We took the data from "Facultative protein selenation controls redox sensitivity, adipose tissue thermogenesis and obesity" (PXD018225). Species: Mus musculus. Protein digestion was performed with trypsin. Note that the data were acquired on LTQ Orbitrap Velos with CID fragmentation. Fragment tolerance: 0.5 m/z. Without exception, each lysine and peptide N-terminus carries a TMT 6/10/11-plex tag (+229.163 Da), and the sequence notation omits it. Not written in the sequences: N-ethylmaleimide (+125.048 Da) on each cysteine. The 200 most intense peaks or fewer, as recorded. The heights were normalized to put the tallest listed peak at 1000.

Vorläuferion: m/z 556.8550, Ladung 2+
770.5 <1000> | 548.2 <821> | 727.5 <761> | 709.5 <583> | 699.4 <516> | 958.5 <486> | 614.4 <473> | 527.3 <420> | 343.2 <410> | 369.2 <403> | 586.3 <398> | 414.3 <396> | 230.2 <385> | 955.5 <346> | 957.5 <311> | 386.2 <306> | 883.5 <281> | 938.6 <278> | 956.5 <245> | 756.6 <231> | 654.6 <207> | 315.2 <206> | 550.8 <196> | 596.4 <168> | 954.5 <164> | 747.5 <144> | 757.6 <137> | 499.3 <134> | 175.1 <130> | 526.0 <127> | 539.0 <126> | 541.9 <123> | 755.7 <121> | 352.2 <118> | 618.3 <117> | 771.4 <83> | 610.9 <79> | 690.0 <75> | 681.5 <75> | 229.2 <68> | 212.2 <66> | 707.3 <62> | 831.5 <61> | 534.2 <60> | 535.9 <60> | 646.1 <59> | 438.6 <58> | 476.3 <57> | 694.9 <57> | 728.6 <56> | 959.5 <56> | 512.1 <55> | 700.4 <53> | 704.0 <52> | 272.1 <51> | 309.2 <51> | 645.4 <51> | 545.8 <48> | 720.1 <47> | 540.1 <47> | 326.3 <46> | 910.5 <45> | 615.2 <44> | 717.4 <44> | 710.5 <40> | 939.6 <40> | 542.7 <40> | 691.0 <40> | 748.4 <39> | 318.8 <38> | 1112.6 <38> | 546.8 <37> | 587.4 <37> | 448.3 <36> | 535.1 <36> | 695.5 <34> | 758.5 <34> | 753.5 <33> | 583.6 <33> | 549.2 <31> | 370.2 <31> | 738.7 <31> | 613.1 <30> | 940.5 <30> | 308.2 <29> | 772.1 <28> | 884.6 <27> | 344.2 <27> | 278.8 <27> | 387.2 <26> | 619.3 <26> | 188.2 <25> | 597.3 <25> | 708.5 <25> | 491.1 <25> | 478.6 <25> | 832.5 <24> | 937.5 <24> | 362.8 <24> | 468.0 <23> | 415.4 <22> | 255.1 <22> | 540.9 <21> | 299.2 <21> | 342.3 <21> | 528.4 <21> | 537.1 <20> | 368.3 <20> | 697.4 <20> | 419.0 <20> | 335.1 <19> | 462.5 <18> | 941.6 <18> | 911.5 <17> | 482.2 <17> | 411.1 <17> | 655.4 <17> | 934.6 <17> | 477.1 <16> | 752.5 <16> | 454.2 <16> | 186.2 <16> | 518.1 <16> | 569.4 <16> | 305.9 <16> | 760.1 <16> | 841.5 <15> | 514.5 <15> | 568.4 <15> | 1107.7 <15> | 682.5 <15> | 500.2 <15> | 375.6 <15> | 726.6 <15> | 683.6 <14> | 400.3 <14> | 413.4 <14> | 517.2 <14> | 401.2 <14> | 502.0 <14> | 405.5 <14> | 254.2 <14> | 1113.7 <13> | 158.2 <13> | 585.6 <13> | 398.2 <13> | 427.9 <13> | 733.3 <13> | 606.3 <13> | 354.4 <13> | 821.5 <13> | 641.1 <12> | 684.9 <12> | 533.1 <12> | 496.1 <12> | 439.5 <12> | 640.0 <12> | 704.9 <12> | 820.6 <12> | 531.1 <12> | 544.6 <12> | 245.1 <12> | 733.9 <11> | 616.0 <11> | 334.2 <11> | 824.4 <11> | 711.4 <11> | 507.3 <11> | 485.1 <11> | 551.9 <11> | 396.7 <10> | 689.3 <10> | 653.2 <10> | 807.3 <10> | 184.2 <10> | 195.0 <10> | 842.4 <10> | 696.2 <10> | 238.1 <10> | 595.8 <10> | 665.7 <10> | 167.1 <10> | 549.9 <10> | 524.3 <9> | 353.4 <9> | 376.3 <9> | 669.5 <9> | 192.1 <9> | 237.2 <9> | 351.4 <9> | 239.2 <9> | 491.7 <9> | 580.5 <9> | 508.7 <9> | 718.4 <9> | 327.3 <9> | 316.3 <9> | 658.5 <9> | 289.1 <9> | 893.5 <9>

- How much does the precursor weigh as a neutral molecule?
  1111.695 Da, obtained as 2 × (m/z − 1.00728).

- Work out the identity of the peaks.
  175.1 y1+
386.2 y3+
499.3 y4+
586.3 y5+
699.4 y6+
770.5 y7+
343.2 b1+
414.3 b2+
527.3 b3+
614.4 b4+
727.5 b5+
938.6 b7+
272.1 y2-NH3+
369.2 y3-NH3+
596.4 b4-H2O+
709.5 b5-H2O+
315.2 a1+
548.2 p-H2O++
370.2 y3-NH3+ 13C
387.2 y3+ 13C
415.4 b2+ 13C
500.2 y4+ 13C
528.4 b3+ 13C
587.4 y5+ 13C
597.3 b4-H2O+ 13C
615.2 b4+ 13C
700.4 y6+ 13C
710.5 b5-H2O+ 13C
728.6 b5+ 13C
771.4 y7+ 13C
939.6 b7+ 13C

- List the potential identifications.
  LAISIPNR [firm, 99%]

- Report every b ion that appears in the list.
  b1, b2, b3, b4, b5 and b7.

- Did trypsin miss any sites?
  No missed cleavages.

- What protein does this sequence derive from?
  Metalloreductase STEAP4 (Steap4, Q923B6), residues 238 to 245.

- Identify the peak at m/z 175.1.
  The annotation at m/z 175.1 is y1+, which stands for the last residue (R), charge 1+.